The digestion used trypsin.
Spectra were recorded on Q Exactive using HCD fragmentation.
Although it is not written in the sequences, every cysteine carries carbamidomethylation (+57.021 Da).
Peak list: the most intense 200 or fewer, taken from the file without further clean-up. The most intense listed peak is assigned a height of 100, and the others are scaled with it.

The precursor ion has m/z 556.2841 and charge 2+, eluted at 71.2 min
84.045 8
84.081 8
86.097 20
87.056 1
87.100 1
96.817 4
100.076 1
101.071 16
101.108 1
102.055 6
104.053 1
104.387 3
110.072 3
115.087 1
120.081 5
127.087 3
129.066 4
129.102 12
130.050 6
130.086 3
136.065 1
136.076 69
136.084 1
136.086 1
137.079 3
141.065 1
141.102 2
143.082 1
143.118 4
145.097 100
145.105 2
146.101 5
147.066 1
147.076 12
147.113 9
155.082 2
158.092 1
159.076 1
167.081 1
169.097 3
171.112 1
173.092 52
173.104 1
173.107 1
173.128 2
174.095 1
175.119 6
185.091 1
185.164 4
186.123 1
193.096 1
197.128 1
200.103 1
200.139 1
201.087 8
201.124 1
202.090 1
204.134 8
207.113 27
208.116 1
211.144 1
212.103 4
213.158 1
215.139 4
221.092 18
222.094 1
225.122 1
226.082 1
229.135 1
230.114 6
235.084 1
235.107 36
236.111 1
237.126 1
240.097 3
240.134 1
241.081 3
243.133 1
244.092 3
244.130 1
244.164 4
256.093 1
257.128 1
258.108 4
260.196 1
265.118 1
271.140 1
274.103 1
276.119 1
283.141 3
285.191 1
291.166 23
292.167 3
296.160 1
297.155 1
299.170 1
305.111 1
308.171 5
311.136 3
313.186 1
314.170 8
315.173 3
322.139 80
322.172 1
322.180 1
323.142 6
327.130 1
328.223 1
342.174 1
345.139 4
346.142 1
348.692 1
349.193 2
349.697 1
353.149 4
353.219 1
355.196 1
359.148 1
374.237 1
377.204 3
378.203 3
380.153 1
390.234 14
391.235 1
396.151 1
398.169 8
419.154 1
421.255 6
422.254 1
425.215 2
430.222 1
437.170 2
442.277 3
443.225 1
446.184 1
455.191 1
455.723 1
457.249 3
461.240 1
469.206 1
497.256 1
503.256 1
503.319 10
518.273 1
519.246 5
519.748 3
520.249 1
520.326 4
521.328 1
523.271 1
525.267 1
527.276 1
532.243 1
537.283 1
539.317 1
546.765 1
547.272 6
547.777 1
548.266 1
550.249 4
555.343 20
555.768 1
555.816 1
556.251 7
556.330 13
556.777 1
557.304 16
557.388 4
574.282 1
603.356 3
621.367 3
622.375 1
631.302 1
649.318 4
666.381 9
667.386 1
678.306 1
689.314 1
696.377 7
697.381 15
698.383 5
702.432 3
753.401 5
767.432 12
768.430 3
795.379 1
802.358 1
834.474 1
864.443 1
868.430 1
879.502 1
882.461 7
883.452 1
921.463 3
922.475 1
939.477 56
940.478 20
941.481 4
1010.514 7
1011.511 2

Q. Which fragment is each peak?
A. y1 +K (147.113); y2 +G (204.134); y3 +S (291.166); y4 +V (390.234); y5 +L (503.319); y6 +Y (666.381); y7 +T (767.432); y8 +N[Deamidated] (882.461); y9 +G (939.477); y10 +A (1010.514); b2 +TA (173.092); b3 +G (230.114); b4 +N[Deamidated] (345.139); b5 +T (446.184); y1-H2O (129.102); y1-NH3 (130.086); y2-H2O (186.123); y8-H2O (864.443); y9-H2O (921.463); y9-H2O++ (461.240); b2-H2O (155.082); b3-H2O (212.103); b4-H2O (327.130); a2 (145.097); AG-CO internal (101.071); AG internal (129.066); LV-CO internal (185.164); LV internal (213.158); AGN[Deamidated] internal (244.092); VSG internal (244.130); GN[Deamidated]T-H2O internal (256.093); TY internal (265.118); GN[Deamidated]T internal (274.103); TYL internal (378.203); GN[Deamidated]TY internal (437.170); imm(K-NH3) (84.081); imm(L/I) (86.097); imm(K) (101.108); imm(Y) (136.076); imm(L/I) 13C (87.100); imm(Y) 13C (137.079); a2 13C (146.101); y3 13C (292.167); b4 13C (346.142); y4 13C (391.235); y6 13C (667.386); y7 13C (768.430); y9 13C (940.478); y9 13C2 (941.481); y10 13C (1011.511)

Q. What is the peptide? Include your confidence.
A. TAGN[Deamidated]TYLVSGK
Reliability: 0.99
Competing matches: nothing close

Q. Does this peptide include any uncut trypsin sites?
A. No.